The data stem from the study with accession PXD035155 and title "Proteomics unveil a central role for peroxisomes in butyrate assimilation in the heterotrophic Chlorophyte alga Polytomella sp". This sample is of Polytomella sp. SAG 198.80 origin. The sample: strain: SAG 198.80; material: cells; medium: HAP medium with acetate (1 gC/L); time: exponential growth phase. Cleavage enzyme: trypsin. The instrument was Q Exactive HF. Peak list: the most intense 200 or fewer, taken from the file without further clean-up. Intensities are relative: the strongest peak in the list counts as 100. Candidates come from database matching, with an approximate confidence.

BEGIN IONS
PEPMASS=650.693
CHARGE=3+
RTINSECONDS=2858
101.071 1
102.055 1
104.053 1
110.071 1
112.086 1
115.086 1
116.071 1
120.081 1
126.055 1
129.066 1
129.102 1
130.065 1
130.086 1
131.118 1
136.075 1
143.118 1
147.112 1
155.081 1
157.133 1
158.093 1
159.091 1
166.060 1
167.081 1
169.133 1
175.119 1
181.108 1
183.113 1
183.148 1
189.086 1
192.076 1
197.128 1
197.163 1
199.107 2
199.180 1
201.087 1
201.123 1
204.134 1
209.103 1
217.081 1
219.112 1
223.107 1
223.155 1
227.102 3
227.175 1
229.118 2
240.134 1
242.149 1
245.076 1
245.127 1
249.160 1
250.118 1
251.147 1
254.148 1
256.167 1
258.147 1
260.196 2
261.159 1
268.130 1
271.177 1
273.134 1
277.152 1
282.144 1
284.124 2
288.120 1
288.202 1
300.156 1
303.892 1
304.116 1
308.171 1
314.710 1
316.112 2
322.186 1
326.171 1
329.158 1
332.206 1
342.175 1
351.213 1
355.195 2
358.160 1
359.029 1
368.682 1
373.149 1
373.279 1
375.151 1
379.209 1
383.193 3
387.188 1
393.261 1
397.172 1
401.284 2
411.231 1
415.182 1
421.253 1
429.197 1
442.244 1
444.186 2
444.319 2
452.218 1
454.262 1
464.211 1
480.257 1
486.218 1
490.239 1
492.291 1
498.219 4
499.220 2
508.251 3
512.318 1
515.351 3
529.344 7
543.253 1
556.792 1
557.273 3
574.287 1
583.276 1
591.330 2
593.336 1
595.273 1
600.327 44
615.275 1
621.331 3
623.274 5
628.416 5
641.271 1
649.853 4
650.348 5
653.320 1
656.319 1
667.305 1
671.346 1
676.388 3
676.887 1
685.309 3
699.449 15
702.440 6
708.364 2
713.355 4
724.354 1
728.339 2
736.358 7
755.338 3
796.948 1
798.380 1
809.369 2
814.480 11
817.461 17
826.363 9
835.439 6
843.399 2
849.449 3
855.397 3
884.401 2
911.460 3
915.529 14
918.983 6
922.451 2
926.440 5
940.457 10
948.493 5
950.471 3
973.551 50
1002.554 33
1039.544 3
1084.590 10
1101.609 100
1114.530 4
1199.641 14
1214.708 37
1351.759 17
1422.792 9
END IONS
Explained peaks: 175.119 (y1), 288.202 (y2), 401.284 (y3), 529.344 (y4), 628.416 (y5), 314.710 (y5²⁺), 699.449 (y6), 814.480 (y7), 915.529 (y8), 1002.554 (y9), 1101.609 (y10), 1214.708 (y11), 1351.759 (y12), 676.388 (y12²⁺), 1422.792 (y13), 796.948 (y15²⁺), 918.983 (y17²⁺), 229.118 (b2), 358.160 (b3), 429.197 (b4), 736.358 (b7), 368.682 (b7²⁺), 849.449 (b8), 158.093 (y1-NH3), 271.177 (y2-NH3), 512.318 (y4-NH3), 1084.590 (y10-NH3), 201.123 (a2), 708.364 (a7), 181.108 (int. AH-CO), 189.086 (int. ST), 199.180 (int. LL-CO), 201.087 (int. EA), 209.103 (int. AH), 217.081 (int. TD), 223.155 (int. HI-CO), 227.175 (int. LL), 242.149 (int. QL), 245.076 (int. DE), 251.147 (int. HI), 282.144 (int. EAV-H2O), 288.120 (int. TDA), 300.156 (int. EAV), 308.171 (int. VAH), 316.112 (int. DEA), 322.186 (int. AHI), 375.151 (int. STDA), 379.209 (int. AVAH), 387.188 (int. TDAV), 415.182 (int. DEAV), 421.253 (int. VAHI), 101.071 (immonium Q), 102.055 (immonium E), 110.071 (immonium H), 112.086 (immonium R-NH3), 676.887 (y12²⁺ isotope)
Candidates: {"IDEAVAHIVSTDAVQLLR": "99%"}
Formula: C85H144N24O28
Explained intensity: 52%
Bond coverage: 17 of 17
Neutral mass: 1949.057 Da
Residues the ladder does not order: none